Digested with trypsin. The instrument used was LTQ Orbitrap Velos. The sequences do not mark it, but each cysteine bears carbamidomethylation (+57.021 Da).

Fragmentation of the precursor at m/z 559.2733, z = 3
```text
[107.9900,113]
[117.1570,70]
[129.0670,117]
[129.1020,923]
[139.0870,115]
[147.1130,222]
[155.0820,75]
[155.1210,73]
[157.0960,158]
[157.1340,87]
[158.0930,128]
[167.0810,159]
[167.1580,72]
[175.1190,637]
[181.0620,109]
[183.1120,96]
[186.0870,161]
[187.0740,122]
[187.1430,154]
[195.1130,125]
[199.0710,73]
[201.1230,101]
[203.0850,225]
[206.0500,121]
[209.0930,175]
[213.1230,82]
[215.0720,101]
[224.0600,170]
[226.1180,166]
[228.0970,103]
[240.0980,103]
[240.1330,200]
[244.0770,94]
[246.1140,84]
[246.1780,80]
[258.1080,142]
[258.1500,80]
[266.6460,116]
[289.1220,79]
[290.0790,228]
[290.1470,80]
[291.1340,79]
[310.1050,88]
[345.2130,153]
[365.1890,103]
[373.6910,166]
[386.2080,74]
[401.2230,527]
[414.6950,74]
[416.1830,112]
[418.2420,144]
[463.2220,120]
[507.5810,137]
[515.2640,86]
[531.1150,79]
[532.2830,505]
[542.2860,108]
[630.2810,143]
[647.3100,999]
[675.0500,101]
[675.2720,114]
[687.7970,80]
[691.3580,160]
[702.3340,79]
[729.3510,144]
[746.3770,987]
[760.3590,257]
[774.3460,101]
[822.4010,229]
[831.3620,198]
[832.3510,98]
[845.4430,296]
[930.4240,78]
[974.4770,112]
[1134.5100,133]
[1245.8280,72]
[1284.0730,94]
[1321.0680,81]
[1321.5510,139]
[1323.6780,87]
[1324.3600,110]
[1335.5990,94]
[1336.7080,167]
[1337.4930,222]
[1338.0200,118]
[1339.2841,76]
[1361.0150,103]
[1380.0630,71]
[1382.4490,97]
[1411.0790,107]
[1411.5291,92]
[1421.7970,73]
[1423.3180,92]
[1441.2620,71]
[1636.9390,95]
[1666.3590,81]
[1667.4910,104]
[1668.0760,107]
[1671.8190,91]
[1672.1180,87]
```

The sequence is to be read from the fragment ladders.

Precursor neutral mass is 1674.798 Da (m/z 559.2733, charge state 3+).

The y ladder begins at 19.018 (water plus a proton) and is read from the C-terminus:
y1 175.1190: +156.1012 = R
y2 290.1470: +115.0280 = D
y3 418.2420: +128.0950 = K
y4 532.2830: +114.0410 = N
y5 647.3100: +115.0270 = D
y6 746.3770: +99.0670 = V
y7 845.4430: +99.0660 = V
y8 974.4770: +129.0340 = E
y9 1134.5100: +160.0330 = C(+57.02)
Delta (MH+ - last y): 541.30 = unidentified residues

b ions: N-terminus first, starting mass one proton (1.007):
b? 157.0960: +156.0887 = perhaps R, or G + V (order unknown)
b? 542.2860: +385.1900 = unidentified residues
b? 702.3340: +160.0480 = C(+57.02)
b? 831.3620: +129.0280 = E
b? 930.4240: +99.0620 = V

Together the steps give <156.0887><385.1900>CEVVDNKDR, with each open stretch written as its mass.

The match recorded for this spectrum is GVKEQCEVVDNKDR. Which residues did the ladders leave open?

156.0887 = GV (calculated 156.090)
385.1900 = KEQ (calculated 385.196)
Peptide mass: 1674.800 Da (calculated).

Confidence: 99%
Annotated peaks:
y5	647.31
y6	746.38
a2	129.10
y1	175.12
y4	532.28
y7	845.44
y12++	760.36
internal-CE	290.08
b7	831.36
y6++	373.69
b2	157.10
y3	418.24
y6-NH3	729.35
y5-NH3	630.28
internal-EQ	258.11
y9	1134.51
y1-NH3	158.09
y4++	266.65
b2-H2O	139.09
b7++	416.18
y8	974.48
b5	542.29
internal-EQ-H2O	240.10
b9++	515.26
y11-NH3++	687.80
y2	290.15
b6	702.33
b8	930.42